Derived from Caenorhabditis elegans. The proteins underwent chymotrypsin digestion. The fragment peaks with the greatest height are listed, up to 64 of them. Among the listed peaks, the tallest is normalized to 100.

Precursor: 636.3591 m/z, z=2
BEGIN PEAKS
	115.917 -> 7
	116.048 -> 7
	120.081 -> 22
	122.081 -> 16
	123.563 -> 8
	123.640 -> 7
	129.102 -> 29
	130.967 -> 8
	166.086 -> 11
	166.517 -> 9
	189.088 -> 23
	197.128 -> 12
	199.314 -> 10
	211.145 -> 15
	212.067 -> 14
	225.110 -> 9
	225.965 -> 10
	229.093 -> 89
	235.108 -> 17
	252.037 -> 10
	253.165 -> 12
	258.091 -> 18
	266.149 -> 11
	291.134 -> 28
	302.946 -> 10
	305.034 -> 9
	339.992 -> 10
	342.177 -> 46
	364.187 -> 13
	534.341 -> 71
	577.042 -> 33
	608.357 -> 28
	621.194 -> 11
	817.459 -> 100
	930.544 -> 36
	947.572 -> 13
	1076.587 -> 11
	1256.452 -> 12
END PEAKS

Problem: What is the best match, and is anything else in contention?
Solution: NNILPADIRVF (prob. 0.99)

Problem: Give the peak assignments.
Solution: imm. F (120.081), y1 (166.086), internal LP (211.145), b2-NH3 (212.067), b2 (229.093), b3 (342.177), y4 (534.341), y7 (817.459), y8 (930.544)

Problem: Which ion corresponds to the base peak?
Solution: Ion: y7. m/z: 817.459. Corresponds to the last 7 residues (PADIRVF), charge 1+.

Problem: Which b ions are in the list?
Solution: b2 and b3.